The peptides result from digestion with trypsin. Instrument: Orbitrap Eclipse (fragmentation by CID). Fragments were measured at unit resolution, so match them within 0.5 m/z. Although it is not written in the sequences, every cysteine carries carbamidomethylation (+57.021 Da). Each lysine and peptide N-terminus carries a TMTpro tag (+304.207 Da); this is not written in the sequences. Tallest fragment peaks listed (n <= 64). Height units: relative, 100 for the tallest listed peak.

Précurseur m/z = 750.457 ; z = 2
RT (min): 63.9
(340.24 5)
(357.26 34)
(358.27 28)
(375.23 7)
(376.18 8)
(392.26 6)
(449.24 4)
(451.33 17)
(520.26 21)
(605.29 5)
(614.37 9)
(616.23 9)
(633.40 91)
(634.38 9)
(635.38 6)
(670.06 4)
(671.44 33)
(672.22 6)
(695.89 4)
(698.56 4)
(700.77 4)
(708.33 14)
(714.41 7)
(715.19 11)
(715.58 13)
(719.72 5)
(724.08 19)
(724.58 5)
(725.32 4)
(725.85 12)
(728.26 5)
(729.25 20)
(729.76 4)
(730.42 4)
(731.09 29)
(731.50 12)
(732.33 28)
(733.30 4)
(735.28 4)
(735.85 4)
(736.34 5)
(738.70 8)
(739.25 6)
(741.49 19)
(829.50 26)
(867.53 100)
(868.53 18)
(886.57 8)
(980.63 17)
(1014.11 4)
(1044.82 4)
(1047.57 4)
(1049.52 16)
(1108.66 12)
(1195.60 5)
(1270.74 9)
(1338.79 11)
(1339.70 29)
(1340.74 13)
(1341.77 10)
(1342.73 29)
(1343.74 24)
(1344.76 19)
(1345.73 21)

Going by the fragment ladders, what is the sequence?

For precursor m/z 750.457 and charge 2+: neutral mass 1498.899 Da.

The y ions, taken from the C-terminus, build up from water plus a proton (19.018):
y1 451.33: +432.31 = K(+304.21)
y2 614.37: +163.04 = Y
y3 671.44: +57.07 = G
y5 867.53: +196.09 = tentatively P + V, order unknown
y6 980.63: +113.10 = L/I
y? 1108.66: +128.03 = tentatively Q, or A + G, order unknown
Between the last y ion and the whole peptide (MH+): 391.25 = S with the terminal +304.21

The b ladder begins at 1.007 (a proton) and is read from the N-terminus:
b1 392.26: +391.25 = S with the terminal +304.21
b2 449.24: +56.98 = G
b3 520.26: +71.02 = A
b4 633.40: +113.14 = L/I
b5 730.42: +97.02 = P
b6 829.50: +99.08 = V
b7 886.57: +57.07 = G
b8 1049.52: +162.95 = Y
Delta (MH+ - H2O - last b): 432.38 = K(+304.21)

We match the spectrum to SGALPVGYK, calculated mass 1498.900 Da. The steps do not tell L from I, so the letters chosen there are not shown by the ladders.

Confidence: 99%
Identified fragments: 392.26 is b1, 449.24 is b2, 451.33 is y1, 520.26 is b3, 614.37 is y2, 633.40 is b4, 634.38 is b4 isotope, 671.44 is y3, 730.42 is b5, 741.49 is parent-H2O++, 829.50 is b6, 867.53 is y5, 886.57 is b7, 980.63 is y6, 1049.52 is b8, 1108.66 is y8